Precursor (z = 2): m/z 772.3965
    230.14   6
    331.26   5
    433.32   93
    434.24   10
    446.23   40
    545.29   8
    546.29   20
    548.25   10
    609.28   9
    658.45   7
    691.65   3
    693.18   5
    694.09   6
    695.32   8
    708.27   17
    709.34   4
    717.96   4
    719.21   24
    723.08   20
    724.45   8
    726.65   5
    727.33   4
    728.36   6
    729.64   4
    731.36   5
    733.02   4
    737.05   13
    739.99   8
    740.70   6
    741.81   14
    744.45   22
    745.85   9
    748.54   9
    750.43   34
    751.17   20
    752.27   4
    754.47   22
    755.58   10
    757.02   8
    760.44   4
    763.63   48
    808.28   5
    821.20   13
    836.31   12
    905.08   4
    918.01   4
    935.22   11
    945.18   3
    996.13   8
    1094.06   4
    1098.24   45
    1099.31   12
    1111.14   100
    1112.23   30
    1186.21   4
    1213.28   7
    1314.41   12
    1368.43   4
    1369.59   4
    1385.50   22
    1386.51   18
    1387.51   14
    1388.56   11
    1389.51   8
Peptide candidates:
  [TMT6plex]-TDYNLC[Carbamidomethyl]N[Deamidated]GK[TMT6plex] (confident, 99%)
Backbone bonds with an ion: 7 of 8
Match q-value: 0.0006
From protein: Calcium-dependent secretion activator 1 (CADPS, Q9ULU8)
Location: 960-968
Measured neutral mass: 1542.778 Da
Residues the ladder does not order: G8-K9
Identified fragments: 433.32 -> y2+, 548.25 -> y3+, 708.27 -> y4+, 821.20 -> y5+, 935.22 -> y6+, 1098.24 -> y7+, 1213.28 -> y8+, 446.23 -> b2+, 609.28 -> b3+, 723.08 -> b4+, 836.31 -> b5+, 996.13 -> b6+, 1111.14 -> b7+, 808.28 -> a5+, 763.63 -> parent-H2O++, 434.24 -> y2+ 13C, 709.34 -> y4+ 13C, 1099.31 -> y7+ 13C, 1112.23 -> b7+ 13C

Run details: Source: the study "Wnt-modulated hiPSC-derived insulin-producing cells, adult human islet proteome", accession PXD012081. Taxonomy: Homo sapiens. Sample conditions: run type: fraction series; material: hiPSC-derived pancreatic endocrine cells and adult pancreatic islets (mixed in TMT pool); extract: basic pH reversed-phase peptide fraction. The protease here was trypsin. Precursors were fragmented using CID; instrument: Orbitrap Fusion. Fragment masses are of low resolution, good to about 0.5 m/z.